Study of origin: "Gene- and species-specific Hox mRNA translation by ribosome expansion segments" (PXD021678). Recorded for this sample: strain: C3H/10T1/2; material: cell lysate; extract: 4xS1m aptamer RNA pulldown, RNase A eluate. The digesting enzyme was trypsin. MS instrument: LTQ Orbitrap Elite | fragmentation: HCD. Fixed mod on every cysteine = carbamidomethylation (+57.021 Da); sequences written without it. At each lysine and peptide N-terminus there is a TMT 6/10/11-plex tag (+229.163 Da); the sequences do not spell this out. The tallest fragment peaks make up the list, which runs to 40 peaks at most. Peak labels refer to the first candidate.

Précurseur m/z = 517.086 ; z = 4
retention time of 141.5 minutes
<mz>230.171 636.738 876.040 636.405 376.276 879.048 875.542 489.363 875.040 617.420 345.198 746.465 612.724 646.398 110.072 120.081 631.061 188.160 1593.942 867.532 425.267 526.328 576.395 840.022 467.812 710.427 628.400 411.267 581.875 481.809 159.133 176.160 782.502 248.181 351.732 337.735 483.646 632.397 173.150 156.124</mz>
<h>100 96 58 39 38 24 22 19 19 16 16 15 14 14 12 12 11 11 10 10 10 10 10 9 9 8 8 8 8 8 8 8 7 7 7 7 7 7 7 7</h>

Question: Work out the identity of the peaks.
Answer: 230.171 = intact tag, 376.276 = y1, 489.363 = y2, 617.420 = y3, 345.198 = b1, 746.465 = y4, 120.081 = F immonium, 425.267 = b3++, 526.328 = b7+++, 481.809 = b4++, 351.732 = b2++, 483.646 = b6+++

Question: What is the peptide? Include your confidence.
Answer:
* DKFLKEQIK, probability 0.99

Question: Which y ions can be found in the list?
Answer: y1, y2, y3 and y4.

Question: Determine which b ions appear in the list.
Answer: b1, b2, b3, b4, b6 and b7.